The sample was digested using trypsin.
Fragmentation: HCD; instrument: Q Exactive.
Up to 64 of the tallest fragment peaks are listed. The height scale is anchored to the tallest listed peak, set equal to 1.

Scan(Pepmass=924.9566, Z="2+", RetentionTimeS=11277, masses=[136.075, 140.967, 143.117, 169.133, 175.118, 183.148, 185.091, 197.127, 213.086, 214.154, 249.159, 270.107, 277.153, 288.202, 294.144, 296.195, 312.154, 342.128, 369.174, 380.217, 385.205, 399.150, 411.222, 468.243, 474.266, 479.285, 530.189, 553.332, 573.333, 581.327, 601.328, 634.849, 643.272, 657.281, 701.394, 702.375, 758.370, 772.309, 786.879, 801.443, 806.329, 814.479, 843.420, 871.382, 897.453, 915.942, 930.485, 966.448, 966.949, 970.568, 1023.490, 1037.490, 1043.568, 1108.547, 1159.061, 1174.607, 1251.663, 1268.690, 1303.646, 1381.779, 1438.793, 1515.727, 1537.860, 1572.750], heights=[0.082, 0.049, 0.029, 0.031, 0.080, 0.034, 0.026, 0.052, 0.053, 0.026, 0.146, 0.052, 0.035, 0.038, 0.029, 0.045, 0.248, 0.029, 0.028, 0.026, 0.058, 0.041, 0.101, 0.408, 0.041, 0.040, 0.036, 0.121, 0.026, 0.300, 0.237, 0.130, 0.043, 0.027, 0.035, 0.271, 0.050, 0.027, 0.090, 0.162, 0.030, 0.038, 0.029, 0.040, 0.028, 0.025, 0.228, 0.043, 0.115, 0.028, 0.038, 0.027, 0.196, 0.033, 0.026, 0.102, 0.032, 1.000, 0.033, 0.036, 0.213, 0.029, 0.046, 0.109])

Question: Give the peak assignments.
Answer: y1 = 175.118; y2 = 288.202; y5 = 601.328; y6 = 702.375; y7 = 801.443; y8 = 930.485; y9 = 1043.568; y10 = 1174.607; y11 = 1303.646; y13 = 1515.727; y13^2+ = 758.370; y14 = 1572.750; y14^2+ = 786.879; y15^2+ = 843.420; b2 = 277.153; b7 = 806.329; b6-H2O = 657.281; a2 = 249.159; p-H2O^2+ = 915.942; internal GPD = 270.107; internal PDE = 342.128; internal GPDE = 399.150; immonium Y = 136.075

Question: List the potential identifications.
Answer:
1. YIGPDEMLEVTPESIR	0.99

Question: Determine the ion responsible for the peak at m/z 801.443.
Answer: m/z 801.443 is labelled y7, which refers to the last 7 residues (VTPESIR), charge 1+.

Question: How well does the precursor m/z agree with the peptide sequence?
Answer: Theoretical m/z 924.9560; mass error +0.6 ppm.

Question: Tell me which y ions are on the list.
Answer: y1, y2, y5, y6, y7, y8, y9, y10, y11, y13, y14 and y15.